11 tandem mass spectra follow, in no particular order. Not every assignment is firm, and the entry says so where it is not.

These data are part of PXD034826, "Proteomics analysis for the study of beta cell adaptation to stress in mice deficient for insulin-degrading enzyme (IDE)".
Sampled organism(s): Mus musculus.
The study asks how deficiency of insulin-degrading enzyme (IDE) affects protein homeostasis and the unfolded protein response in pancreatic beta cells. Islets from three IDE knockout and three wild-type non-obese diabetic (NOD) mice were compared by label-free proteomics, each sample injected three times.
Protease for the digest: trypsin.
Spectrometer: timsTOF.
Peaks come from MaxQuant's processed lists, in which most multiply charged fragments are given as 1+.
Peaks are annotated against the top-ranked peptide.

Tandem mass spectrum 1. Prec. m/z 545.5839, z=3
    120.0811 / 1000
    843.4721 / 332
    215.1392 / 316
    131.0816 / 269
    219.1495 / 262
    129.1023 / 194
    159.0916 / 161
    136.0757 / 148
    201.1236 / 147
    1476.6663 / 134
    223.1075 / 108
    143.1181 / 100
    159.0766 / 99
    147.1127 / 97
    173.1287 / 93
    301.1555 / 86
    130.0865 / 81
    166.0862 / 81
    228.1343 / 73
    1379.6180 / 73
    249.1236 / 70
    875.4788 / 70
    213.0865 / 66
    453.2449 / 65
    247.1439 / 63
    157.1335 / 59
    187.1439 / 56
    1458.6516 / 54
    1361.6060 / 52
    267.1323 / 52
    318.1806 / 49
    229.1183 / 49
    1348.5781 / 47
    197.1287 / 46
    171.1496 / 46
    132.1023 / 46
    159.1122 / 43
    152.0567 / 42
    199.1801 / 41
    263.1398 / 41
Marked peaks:
147.1127  y1
1379.6180  y13
1476.6663  y14
159.0766  b2
129.1023  y1-H2O
130.0865  y1-NH3
1361.6060  y13-H2O
1458.6516  y14-H2O
131.0816  a2
228.1343  a3
120.0811  immonium F
Call: SAPDFTATAVVDGAFK, carrying a calcium ion in place of two protons (+37.947 Da) at an undetermined site (confidence 0.40)
Observed mass: 1633.730 Da

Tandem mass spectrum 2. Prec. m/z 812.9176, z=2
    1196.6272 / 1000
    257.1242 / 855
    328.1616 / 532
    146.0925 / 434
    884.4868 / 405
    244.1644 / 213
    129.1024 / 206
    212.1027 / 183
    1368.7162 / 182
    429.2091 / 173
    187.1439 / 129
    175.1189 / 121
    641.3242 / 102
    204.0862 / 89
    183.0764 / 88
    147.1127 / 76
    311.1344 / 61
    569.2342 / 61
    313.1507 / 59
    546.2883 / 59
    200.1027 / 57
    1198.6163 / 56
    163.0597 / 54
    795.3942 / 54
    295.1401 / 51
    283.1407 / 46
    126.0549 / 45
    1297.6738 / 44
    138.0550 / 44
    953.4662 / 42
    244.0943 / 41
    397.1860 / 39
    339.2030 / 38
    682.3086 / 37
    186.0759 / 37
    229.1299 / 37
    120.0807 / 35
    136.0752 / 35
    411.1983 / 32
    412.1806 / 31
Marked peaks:
147.1127  y1
244.1644  y2
546.2883  y5
884.4868  y8
1196.6272  y11
1297.6738  y12
1368.7162  y13
257.1242  b2
328.1616  b3
429.2091  b4
129.1024  y1-H2O
311.1344  b3-NH3
411.1983  b4-H2O
412.1806  b4-NH3
229.1299  a2
200.1027  QA internal
295.1401  PSQ-H2O internal
313.1507  PSQ internal
339.2030  QPL internal
641.3242  PLQSSQ internal
Call: (cam)-AQATPSQPLQSSQPK (confidence 0.70)
Observed mass: 1623.821 Da

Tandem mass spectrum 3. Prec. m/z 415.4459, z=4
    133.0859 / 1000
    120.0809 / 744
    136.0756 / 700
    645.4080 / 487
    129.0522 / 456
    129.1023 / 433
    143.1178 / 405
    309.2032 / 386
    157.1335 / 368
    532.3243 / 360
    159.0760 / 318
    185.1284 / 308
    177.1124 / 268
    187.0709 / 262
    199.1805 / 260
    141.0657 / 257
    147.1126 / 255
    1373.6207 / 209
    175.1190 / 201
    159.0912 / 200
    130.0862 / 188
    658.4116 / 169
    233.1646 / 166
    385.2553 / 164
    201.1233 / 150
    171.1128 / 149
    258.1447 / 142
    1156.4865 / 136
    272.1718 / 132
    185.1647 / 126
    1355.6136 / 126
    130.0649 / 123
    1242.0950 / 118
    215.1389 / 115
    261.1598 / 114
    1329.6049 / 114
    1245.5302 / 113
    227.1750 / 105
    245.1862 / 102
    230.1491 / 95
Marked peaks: none
Call: no peptide assigned
Observed mass: 1657.754 Da

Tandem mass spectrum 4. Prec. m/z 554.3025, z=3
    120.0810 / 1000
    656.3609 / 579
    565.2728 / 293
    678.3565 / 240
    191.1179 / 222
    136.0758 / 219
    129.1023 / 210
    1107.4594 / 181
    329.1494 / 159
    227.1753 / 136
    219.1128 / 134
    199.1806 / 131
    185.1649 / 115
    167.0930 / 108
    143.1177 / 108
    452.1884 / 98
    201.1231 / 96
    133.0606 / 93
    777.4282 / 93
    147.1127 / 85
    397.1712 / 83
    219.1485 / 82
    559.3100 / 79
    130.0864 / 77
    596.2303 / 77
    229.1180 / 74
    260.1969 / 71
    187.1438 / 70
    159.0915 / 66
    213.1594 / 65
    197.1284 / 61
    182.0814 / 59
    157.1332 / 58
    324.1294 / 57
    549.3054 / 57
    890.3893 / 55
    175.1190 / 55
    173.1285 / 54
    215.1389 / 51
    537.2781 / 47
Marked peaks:
147.1127  y1
260.1969  y2
559.3100  y5
656.3609  y6
324.1294  b2
452.1884  b3
565.2728  b4
678.3565  b5
777.4282  b6
129.1023  y1-H2O
130.0864  y1-NH3
167.0930  a1
537.2781  a4
397.1712  DPPS internal
Call: (cam)-HEQILVLDPPSDLK (confidence 0.60) / H(cam)EQILVLDPPSDLK (confidence 0.10)
Observed mass: 1659.886 Da

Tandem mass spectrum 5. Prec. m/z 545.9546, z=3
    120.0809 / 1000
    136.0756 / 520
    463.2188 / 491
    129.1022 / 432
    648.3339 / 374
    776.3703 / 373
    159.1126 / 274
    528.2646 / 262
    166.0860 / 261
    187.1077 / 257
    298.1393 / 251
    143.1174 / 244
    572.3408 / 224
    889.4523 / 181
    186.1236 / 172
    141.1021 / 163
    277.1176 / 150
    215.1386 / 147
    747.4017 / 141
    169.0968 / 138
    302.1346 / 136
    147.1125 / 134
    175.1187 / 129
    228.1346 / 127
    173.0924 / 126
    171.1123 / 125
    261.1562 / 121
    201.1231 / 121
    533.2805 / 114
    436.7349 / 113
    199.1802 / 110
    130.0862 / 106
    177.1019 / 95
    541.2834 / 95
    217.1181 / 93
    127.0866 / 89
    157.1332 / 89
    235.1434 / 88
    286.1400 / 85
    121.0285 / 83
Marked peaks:
166.0860  y1
463.2188  y4
648.3339  y6
747.4017  y7
533.2805  b6
776.3703  b9
889.4523  b10
277.1176  y2-H2O
228.1346  GGL internal
298.1393  PAE internal
120.0809  immonium F
Call: AHGPGLEGGLVGKPAEF (confidence 0.90)
Mods: none | Chemical formula: C74H114N20O22 | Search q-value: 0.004 | From protein: Filamin-B (Flnb, Q80X90) | Location: 1045-1061 | Observed mass: 1634.842 Da | Order not shown by the fragments: A1-L6, E7-G9, G12-K13, P14-E16

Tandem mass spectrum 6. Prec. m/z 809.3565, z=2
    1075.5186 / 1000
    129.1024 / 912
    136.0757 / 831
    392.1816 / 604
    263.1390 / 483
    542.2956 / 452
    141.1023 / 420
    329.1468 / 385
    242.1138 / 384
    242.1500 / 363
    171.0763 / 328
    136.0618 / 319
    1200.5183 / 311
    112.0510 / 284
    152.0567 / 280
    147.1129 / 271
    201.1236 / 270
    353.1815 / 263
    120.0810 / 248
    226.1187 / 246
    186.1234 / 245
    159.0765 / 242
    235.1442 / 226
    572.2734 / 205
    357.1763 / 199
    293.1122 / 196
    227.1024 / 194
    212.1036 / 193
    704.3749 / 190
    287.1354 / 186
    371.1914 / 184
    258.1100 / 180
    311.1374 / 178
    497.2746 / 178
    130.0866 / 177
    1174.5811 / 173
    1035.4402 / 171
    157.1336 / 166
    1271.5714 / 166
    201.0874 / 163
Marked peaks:
329.1468  y2
572.2734  y4
1200.5183  y11
1271.5714  y12
159.0765  b2
311.1374  y2-H2O
242.1138  b3-H2O
258.1100  GAE internal
120.0810  immonium F
136.0757  immonium Y
Call: ASTSAGGAEQADDKYF (confidence 0.85)
Mods: none | Chemical formula: C68H100N18O28 | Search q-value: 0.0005 | From protein: Paternally-expressed gene 3 protein (Peg3, Q3URU2) | Location: 1532-1547 | Observed mass: 1616.698 Da | Order not shown by the fragments: A1-S2, T3-S4, G6-D12, D13-K14, Y15-F16

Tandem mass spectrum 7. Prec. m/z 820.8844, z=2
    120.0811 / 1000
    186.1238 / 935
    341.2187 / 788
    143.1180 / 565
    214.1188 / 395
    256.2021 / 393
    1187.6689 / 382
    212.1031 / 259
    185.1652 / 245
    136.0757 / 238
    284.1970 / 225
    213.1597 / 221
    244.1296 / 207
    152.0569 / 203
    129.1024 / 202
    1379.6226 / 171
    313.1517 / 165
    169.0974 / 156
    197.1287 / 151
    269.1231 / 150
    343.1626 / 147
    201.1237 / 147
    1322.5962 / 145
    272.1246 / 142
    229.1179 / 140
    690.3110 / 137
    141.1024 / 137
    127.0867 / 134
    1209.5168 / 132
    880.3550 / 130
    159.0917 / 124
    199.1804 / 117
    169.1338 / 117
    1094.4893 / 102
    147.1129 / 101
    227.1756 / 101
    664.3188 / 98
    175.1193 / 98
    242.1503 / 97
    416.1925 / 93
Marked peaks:
313.1517  y2
213.1597  b2
690.3110  b6
185.1652  a2
120.0811  immonium F
Call: VLTC(cam)TDLEQGPNFF (confidence 0.60)
Observed mass: 1639.754 Da

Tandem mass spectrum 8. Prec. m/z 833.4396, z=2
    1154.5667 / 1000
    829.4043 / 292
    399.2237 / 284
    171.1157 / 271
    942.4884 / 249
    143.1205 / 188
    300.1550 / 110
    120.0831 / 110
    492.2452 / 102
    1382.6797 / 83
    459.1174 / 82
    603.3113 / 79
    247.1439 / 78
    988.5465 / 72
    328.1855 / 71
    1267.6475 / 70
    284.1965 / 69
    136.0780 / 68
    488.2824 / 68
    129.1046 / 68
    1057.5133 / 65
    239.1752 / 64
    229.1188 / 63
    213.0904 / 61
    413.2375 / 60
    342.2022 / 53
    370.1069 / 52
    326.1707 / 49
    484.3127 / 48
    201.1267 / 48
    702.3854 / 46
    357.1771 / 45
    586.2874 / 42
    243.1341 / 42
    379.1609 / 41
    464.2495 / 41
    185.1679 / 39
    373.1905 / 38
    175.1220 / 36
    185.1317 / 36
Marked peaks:
488.2824  y4
603.3113  y5
829.4043  y7
942.4884  y8
1057.5133  y9
1154.5667  y10
1267.6475  y11
1382.6797  y12
284.1965  b3
399.2237  b4
586.2874  y5-NH3
229.1188  LD internal
243.1341  EL internal
326.1707  DLP internal
328.1855  VLD internal
342.2022  LDL internal
Call: AVLDLPDLPEDELAR (confidence 0.99)
Mods: none | Chemical formula: C73H120N18O26 | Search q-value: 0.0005 | From protein: Hypoxia up-regulated protein 1 (Hyou1, Q9JKR6) | Location: 704-718 | Observed mass: 1664.865 Da | Order not shown by the fragments: A1-L3, P9-E10, E12-R15

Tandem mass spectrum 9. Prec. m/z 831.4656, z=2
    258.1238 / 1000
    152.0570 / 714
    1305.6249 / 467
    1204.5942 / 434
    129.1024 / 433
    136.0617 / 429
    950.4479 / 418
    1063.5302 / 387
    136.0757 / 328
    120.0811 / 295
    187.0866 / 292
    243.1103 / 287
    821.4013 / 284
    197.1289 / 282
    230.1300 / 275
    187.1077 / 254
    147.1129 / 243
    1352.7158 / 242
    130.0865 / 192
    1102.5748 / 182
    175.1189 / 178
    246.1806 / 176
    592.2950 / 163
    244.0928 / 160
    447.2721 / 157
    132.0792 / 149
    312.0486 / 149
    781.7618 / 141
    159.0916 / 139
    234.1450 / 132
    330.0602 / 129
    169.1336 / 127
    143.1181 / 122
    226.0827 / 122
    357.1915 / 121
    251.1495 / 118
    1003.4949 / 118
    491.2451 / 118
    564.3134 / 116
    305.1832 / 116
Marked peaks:
147.1129  y1
246.1806  y2
1102.5748  y10
1352.7158  y12
197.1289  b2
447.2721  b4
1204.5942  b11
129.1024  y1-H2O
130.0865  y1-NH3
169.1336  a2
Call: PVIHIDQTGENVIVK (confidence 0.99)
Mods: none | Chemical formula: C74H124N20O23 | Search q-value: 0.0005 | From protein: Amine oxidase [flavin-containing] B (Maob, Q8BW75) | Location: 234-248 | Observed mass: 1660.917 Da | Order not shown by the fragments: P1-V2, D6-N11, V12-I13

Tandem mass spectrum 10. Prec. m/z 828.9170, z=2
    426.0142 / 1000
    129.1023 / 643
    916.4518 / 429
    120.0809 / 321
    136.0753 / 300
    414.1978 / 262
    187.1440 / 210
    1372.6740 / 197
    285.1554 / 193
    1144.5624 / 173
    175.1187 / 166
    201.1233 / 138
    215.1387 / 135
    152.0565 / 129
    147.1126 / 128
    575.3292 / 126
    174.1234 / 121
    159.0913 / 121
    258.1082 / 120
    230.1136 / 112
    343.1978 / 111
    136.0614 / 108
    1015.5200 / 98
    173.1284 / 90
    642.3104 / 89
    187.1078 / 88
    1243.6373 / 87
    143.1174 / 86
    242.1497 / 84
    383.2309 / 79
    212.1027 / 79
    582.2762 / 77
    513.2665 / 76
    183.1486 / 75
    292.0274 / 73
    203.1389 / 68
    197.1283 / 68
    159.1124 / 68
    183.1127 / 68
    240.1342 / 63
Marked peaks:
175.1187  y1
575.3292  y5
916.4518  y8
1015.5200  y9
1144.5624  y10
1243.6373  y11
1372.6740  y12
285.1554  b2
414.1978  b3
513.2665  b4
642.3104  b5
129.1023  a1
197.1283  VP internal
230.1136  QE-CO internal
258.1082  QE internal
120.0809  immonium F
Call: (cam)-VQEVEVPEDFGPVR (confidence 0.70)
Observed mass: 1655.819 Da

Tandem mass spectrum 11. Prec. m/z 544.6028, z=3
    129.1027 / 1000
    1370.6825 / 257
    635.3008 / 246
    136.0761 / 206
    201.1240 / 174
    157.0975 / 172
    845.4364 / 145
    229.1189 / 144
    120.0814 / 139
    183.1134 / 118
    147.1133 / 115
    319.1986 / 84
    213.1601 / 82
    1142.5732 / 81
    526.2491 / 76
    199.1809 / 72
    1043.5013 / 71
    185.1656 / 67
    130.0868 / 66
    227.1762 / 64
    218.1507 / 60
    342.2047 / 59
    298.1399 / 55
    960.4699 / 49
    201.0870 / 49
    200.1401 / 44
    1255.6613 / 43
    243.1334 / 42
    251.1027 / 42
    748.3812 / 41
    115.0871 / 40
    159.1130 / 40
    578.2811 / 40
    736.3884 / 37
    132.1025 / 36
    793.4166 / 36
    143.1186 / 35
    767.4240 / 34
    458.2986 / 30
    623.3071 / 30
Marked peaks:
147.1133  y1
218.1507  y2
319.1986  y3
578.2811  y6
635.3008  y7
748.3812  y8
845.4364  y9
960.4699  y10
157.0975  b2
130.0868  y1-NH3
200.1401  y2-H2O
201.1240  y2-NH3
129.1027  a2
185.1656  IV-CO internal
213.1601  IV internal
229.1189  DI internal
Call: GVDIVM(cam)DPLGGSDTAK (confidence 0.60) / GVD(cam)IVMDPLGGSDTAK (confidence 0.05)
Observed mass: 1630.787 Da